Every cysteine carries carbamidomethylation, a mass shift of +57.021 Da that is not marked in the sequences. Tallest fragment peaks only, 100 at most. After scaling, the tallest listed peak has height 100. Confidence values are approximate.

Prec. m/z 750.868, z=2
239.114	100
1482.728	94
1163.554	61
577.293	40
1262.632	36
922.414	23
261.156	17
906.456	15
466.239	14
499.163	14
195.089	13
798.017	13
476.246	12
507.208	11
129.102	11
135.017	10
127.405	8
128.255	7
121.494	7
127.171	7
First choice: HTVGAITEDTNTNK
Confidence: 99%
Molecular formula: C61H101N19O25
Calculated mass: 1499.7216 Da
Backbone bonds with an ion: 7 of 13
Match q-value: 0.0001
Source protein: Uncharacterized protein LOC113502566 (LOC113502566, A0A7E5WI07)
Protein positions: 103-116
Organism: Trichoplusia ni
Neutral mass: 1499.721 Da
Residues the ladder does not order: H1-T2, G4-A5, T7-D9, N11-T12, N13-K14
Matched peaks: y1-H2O (129.10), b2 (239.11), y2 (261.16), b5 (466.24), y4 (476.25), y5 (577.29), y8 (922.41), y11 (1163.55), y12 (1262.63)

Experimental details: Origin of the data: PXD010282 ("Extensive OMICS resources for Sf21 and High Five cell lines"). Species in the dataset: Spodoptera frugiperda and Trichoplusia ni. Cleaved with trypsin. Fragment peaks have been charge-reduced to 1+ wherever their charge could be determined.